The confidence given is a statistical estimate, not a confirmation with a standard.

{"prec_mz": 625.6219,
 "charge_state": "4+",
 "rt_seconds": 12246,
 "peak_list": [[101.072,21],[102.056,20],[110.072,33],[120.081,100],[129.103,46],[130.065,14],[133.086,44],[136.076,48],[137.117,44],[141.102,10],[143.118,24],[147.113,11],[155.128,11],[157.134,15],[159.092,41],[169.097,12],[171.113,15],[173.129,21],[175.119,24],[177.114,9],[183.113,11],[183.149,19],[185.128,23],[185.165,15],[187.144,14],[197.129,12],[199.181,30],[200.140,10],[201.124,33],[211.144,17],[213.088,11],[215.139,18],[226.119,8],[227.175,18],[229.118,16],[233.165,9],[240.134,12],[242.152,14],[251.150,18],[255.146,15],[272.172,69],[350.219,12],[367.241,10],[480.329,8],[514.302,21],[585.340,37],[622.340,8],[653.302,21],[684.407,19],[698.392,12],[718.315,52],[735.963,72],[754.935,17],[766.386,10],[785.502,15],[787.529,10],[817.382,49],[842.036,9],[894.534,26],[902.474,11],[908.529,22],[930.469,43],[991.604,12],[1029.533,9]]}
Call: RPDSFDVLVPLRLPPLVALEPR
Confidence in the match: 0.99
Precursor error: +8.5 ppm
Intensity explained: 55%
From protein: Inositol 1,4,5-trisphosphate receptor-interacting protein-like 2 (ITPRIPL2, Q3MIP1)
Position in protein: 170-191
Taxon: Homo sapiens
Neutral mass: 2498.458 Da
Order taken from the database: R1-D6, P10-R12, P15-L16, L19-E20
Assignments: 102.056 immonium E | 120.081 immonium F | 143.118 internal VA-CO | 157.134 internal AL-CO | 171.113 internal VA | 175.119 y1 | 183.149 internal PL-CO | 185.128 internal AL | 197.129 internal VP | 211.144 internal PL | 213.088 internal PD | 255.146 y2-NH3 | 272.172 y2 | 480.329 internal PLRL | 514.302 y4 | 585.340 y5 | 684.407 y6 | 698.392 b12++ | 718.315 b6 | 735.963 y13++ | 754.935 b13++ | 785.502 y14++ | 817.382 b7 | 842.036 y15++ | 894.534 y8 | 902.474 a8 | 908.529 b16++ | 930.469 b8 | 991.604 y9 | 1029.533 b9

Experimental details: The origin of the sample is Homo sapiens. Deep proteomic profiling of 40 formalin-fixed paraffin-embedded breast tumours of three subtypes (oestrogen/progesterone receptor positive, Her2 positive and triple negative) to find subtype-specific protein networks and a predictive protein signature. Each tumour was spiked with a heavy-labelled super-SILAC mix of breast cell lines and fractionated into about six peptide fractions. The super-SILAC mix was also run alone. Sample details: material: breast tumour tissue (FFPE) spiked with super-SILAC mix. Proteins were subjected to digestion with trypsin. For these spectra the fragmentation method was HCD.